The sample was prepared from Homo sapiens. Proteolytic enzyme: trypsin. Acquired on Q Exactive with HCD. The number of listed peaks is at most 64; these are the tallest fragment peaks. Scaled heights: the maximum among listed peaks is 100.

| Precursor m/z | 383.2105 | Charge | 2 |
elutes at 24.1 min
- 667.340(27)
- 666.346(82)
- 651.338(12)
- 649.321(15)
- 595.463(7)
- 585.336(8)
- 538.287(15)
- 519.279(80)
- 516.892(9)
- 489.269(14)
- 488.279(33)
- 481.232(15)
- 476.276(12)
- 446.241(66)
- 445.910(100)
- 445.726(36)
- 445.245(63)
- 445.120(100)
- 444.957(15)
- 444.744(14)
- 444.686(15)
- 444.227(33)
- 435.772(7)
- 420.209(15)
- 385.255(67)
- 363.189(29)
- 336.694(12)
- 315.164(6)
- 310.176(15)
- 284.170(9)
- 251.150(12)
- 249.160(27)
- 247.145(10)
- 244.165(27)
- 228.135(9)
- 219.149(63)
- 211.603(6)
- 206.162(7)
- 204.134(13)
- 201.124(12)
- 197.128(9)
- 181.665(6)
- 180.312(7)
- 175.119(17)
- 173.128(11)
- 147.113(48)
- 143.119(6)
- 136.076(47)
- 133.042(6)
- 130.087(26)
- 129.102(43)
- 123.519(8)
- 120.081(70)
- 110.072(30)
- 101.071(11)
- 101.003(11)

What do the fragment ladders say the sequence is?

Given a precursor m/z of 383.2105 and a charge of 2+, the neutral mass equals 764.406 Da.

We read the y series from the C-terminus, starting from water plus a proton (19.018):
y1 147.113: +128.095 = K
y2 204.134: +57.021 = G
y4 420.209: +216.075 = a mass that would fit D + T, or E + S
y5 519.279: +99.070 = V
y6 666.346: +147.067 = F
Step from the last y ion to MH+: 99.07 = V

Sequence with mass gaps: VFV<gap 216.075>GK.

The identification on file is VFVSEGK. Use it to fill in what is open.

- SE: calculated 216.075, observed 216.075
Total: 764.407 Da calculated, 764.406 Da from the precursor.

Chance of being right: 98%
Fragment ions:
666.346,y6
519.279,y5
120.081,imm(F)
219.149,a2
147.113,y1
129.102,y1-18
130.087,y1-17
649.321,y6-17
420.209,y4
204.134,y2
247.145,b2
315.164,y3-18